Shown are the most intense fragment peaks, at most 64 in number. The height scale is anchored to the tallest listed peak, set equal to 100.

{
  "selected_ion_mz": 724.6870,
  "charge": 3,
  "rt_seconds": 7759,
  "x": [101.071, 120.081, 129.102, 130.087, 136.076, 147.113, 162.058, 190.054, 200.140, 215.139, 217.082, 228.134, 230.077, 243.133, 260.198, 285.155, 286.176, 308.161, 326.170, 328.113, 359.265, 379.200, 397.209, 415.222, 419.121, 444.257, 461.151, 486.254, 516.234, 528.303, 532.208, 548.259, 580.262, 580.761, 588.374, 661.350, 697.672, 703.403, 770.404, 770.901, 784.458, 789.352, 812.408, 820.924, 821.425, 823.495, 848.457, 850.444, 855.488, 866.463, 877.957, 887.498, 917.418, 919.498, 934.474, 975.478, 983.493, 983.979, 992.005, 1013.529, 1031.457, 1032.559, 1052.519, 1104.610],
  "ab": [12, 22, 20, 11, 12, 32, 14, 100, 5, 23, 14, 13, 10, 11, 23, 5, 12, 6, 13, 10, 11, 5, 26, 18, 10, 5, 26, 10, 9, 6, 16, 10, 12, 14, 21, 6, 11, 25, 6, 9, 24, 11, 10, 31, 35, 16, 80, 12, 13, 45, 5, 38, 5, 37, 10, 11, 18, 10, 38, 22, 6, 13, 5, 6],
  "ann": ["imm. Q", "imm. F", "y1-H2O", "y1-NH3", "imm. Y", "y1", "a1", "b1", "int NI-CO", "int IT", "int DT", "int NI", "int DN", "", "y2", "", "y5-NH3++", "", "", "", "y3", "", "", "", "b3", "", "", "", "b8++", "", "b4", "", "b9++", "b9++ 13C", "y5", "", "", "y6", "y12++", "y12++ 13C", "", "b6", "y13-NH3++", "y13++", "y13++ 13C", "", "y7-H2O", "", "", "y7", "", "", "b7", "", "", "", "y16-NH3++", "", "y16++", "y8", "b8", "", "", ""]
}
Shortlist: {"[+42.0106]-M[+15.9949]DNITRQNQFYDTQVIK": 0.99}
Molecular formula: C93H146N26O32S
Calculated mass: 2171.0317 Da
Backbone bonds with an ion: 14 of 16
Observed mass: 2171.039 Da
Order taken from the database: D2-N3, T13-Q14

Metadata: Origin (species): Homo sapiens. Sample details: material: colorectal tissue, microdissected cells (FFPE); clinical group: adenoma. MS/MS fragmentation: HCD.